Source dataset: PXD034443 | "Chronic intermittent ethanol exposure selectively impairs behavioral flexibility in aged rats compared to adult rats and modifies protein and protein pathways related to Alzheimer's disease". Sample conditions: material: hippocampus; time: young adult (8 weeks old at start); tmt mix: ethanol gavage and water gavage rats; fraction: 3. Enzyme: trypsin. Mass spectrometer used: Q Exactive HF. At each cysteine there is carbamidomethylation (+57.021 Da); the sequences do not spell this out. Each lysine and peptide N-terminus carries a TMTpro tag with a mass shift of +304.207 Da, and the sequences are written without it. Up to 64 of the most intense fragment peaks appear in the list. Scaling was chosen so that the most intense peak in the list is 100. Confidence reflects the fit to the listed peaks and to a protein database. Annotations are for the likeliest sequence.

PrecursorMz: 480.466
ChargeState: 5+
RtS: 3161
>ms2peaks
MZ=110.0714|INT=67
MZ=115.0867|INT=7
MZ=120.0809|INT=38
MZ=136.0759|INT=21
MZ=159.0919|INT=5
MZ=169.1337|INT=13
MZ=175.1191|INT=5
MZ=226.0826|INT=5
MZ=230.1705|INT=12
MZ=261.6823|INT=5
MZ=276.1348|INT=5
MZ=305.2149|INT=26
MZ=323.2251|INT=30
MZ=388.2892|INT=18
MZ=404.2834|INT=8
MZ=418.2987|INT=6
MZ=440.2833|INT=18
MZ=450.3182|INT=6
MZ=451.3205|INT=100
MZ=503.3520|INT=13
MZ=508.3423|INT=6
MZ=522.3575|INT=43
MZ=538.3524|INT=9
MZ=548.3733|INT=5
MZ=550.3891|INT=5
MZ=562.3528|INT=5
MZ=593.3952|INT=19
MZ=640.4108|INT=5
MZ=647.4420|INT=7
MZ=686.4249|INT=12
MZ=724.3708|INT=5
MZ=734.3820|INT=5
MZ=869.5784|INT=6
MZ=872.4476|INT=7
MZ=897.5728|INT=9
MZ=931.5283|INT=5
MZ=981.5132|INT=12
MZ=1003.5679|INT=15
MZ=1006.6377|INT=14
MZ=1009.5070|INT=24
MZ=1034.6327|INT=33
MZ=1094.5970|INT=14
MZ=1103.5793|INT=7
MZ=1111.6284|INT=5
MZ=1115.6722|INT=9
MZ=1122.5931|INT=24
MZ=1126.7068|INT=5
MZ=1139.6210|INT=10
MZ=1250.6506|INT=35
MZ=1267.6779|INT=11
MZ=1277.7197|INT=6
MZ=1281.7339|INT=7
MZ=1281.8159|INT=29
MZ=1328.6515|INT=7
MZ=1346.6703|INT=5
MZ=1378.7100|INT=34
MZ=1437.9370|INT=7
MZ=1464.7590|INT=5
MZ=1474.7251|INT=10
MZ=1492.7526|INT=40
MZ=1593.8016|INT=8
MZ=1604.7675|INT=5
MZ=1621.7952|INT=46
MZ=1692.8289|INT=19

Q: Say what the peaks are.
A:
451.3205,y1 +K
522.3575,y2 +A
261.6823,y2^2+
593.3952,y3 +A
872.4476,b4
1009.5070,b5 +H
1122.5931,b6 +I
1250.6506,b7 +Q
1378.7100,b8 +Q
1492.7526,b9 +N
1621.7952,b10 +E
1692.8289,b11 +A
1003.5679,y7-17
1604.7675,b10-17
981.5132,a5
1094.5970,a6
1464.7590,a9
1593.8016,a10
110.0714,imm(H)
120.0809,imm(F)
136.0759,imm(Y)
305.2149,tag ion

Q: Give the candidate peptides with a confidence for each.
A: FQEYHIQQNEALAAK
Confidence: 0.99
Next best: nothing close

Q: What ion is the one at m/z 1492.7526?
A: That peak, m/z 1492.7526, is b9: the first 9 residues (FQEYHIQQN), charge 1+.

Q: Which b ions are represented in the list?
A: b4, b5, b6, b7, b8, b9, b10 and b11.